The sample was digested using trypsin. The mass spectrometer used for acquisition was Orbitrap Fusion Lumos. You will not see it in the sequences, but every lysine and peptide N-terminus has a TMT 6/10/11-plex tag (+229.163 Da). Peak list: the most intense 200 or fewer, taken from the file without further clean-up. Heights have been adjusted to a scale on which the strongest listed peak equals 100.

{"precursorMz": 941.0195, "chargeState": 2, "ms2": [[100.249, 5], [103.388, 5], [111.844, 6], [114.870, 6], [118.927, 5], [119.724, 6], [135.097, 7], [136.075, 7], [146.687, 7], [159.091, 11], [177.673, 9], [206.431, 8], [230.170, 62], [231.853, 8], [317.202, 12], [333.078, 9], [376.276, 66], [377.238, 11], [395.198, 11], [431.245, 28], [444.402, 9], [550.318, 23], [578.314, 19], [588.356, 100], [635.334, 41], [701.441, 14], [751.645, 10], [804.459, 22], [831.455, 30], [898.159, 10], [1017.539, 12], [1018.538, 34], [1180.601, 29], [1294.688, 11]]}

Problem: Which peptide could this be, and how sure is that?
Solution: SNFGPVWYIPDK
Confidence: 99%

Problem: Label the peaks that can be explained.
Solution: 136.075 = imm Y; 159.091 = imm W; 230.170 = intact tag; 317.202 = b(1)+; 376.276 = y(1)+; 431.245 = b(2)+; 550.318 = a(3)+; 578.314 = b(3)+; 588.356 = y(3)+; 635.334 = b(4)+; 701.441 = y(4)+; 831.455 = b(6)+; 1017.539 = b(7)+; 1180.601 = b(8)+

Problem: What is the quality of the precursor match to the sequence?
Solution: The calculated m/z equals 941.0192; accordingly, the error equals +0.3 ppm.

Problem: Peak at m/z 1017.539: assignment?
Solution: That's b(7)+ at m/z 1017.539, in other words the first 7 residues (SNFGPVW), charge 1+.

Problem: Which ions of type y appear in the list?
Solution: y1, y3 and y4.